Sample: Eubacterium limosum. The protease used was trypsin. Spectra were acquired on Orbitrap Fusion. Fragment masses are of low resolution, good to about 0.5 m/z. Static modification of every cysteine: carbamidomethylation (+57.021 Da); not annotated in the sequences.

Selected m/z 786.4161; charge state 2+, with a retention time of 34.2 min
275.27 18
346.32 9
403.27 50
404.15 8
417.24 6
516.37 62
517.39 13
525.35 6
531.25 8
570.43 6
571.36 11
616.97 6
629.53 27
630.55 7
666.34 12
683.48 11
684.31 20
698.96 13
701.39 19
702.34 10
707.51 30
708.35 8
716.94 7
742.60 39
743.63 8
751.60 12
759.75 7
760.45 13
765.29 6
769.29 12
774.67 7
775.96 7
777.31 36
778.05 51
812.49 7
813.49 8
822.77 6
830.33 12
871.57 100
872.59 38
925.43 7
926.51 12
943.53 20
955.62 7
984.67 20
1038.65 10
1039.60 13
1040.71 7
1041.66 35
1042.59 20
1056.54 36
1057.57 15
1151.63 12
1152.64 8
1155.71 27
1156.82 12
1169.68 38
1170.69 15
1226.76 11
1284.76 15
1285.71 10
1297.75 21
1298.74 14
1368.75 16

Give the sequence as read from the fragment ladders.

The precursor sits at m/z 786.4161 with charge 2+, so the neutral mass is 1570.818 Da.

y series, read from the C-terminus, starting from water plus a proton (19.018):
y? 275.27: +256.25 = a gap consistent with K/Q + K/Q
y? 346.32: +71.05 = A
y? 403.27: +56.95 = G
y? 516.37: +113.10 = L/I
y? 629.53: +113.16 = L/I
y? 742.60: +113.07 = L/I
y? 871.57: +128.97 = E
y? 984.67: +113.10 = L/I
y? 1041.66: +56.99 = G
y? 1155.71: +114.05 = N
y? 1284.76: +129.05 = E
From: last y ion; to: whole peptide (MH+); difference: 287.06 = possibly M + R, or T + W (order not shown)

b series | from N-terminus | start H+ (1.007):
b? 417.24: +416.23 = a gap, not read here
b? 531.25: +114.01 = N
b? 701.39: +170.14 = possibly A + V, or G + L/I (order not shown)
b? 830.33: +128.94 = E
b? 943.53: +113.20 = L/I
b? 1056.54: +113.01 = L/I
b? 1169.68: +113.14 = L/I
b? 1226.76: +57.08 = G
b? 1297.75: +70.99 = A
b? 1368.75: +71.00 = A
Going from the last b ion to the whole peptide (MH+ minus water): 185.06 = possibly A + N, or G + K/Q (order not shown)

Together the steps give <287.06>ENGLELLLGAA<185.06>, with each open stretch written as its mass. Any L could be I.

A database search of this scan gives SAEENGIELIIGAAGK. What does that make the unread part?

Gap 287.06 -> SAE (287.112)
Gap 185.06 -> GK (185.116)
Whole peptide: calculated 1570.820 Da, measured 1570.818.

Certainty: 0.99
Fragment assignments: {"275.27": "y3", "346.32": "y4", "403.27": "y5", "404.15": "y5 M+1", "417.24": "b4", "516.37": "y6", "517.39": "y6 M+1", "531.25": "b5", "571.36": "b6-17", "629.53": "y7", "630.55": "y7 M+1", "683.48": "b7-18", "684.31": "b7-17", "701.39": "b7", "702.34": "b7 M+1", "707.51": "y14^2+", "742.60": "y8", "743.63": "y8 M+1", "777.31": "p-18^2+", "812.49": "b8-18", "813.49": "b8-17", "830.33": "b8", "871.57": "y9", "872.59": "y9 M+1", "925.43": "b9-18", "926.51": "b9-17", "943.53": "b9", "984.67": "y10", "1038.65": "b10-18", "1039.60": "b10-17", "1040.71": "b10-17 M+1", "1041.66": "y11", "1042.59": "y11 M+1", "1056.54": "b10", "1057.57": "b10 M+1", "1151.63": "b11-18", "1155.71": "y12", "1156.82": "y12 M+1", "1169.68": "b11", "1170.69": "b11 M+1", "1226.76": "b12", "1284.76": "y13", "1285.71": "y13 M+1", "1297.75": "b13", "1298.74": "b13 M+1", "1368.75": "b14"}